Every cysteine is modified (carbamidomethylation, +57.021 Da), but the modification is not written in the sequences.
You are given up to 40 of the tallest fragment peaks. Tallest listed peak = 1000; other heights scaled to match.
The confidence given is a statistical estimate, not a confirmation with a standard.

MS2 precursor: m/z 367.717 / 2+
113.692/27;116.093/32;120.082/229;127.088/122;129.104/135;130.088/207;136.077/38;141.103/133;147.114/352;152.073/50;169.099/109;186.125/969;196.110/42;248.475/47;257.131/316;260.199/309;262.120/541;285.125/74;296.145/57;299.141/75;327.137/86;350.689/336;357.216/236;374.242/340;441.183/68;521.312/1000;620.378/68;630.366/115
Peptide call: NVFNIK (confidence 99%)
Modifications: none
Elemental formula: C34H55N9O9
Matched intensity: 72%
Backbone bonds with an ion: 5 of 5
From protein: Tigger transposable element-derived protein 4 (TIGD4, Q8IY51)
Organism: Homo sapiens
Stretches of unproven order: none
Peak labels: {"147.11": "y1", "260.20": "y2", "374.24": "y3", "521.31": "y4", "620.38": "y5", "129.10": "y1-H2O", "130.09": "y1-NH3", "357.22": "y3-NH3", "196.11": "b2-H2O", "186.13": "a2", "262.12": "FN internal", "120.08": "Imm-F"}

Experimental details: The sample was taken from Homo sapiens. The digestion used trypsin. The fragmentation method was HCD.